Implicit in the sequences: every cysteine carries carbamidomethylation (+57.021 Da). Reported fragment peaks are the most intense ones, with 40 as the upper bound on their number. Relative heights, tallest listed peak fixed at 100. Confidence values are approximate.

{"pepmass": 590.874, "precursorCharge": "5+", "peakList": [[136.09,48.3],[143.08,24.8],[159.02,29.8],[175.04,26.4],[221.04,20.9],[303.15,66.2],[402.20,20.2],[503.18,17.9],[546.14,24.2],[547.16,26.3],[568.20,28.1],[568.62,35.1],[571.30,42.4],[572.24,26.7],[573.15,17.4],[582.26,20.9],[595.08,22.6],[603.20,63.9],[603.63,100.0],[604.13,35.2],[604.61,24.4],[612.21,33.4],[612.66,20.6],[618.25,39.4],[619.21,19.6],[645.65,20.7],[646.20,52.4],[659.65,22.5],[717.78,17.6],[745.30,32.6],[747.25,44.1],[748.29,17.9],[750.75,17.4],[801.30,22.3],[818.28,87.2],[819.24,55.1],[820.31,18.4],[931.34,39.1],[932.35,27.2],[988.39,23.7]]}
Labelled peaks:
175.04  y1
303.15  y2
547.16  y4
618.25  y5
747.25  y6
818.28  y7
931.34  y8
988.39  y9
568.20  y10 2+
612.21  b10 2+
750.75  b12 2+
801.30  y7-NH3
717.78  y13-NH3 2+ or y13-H2O 2+
136.09  imm(Y)
619.21  y5 isotope
748.29  y6 isotope
819.24  y7 isotope
932.35  y8 isotope
Proposed sequence: QITFHDNHDDIYQGMFGIAEAEDKR
Confidence: high
Other possibilities: none close
Explained intensity: 48%; Backbone bonds with an ion: 11 of 24; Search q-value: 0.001; Species: Trichodesmium erythraeum; Measured neutral mass: 2949.334 Da

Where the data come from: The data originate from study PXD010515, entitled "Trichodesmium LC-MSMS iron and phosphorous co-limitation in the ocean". The sample derives from Trichodesmium erythraeum IMS101. Conditions of this sample: strain: IMS101. Digestion of the proteins employed trypsin. Acquisition instrument: Orbitrap Fusion. The fragment scans are low resolution (about ±0.5 m/z).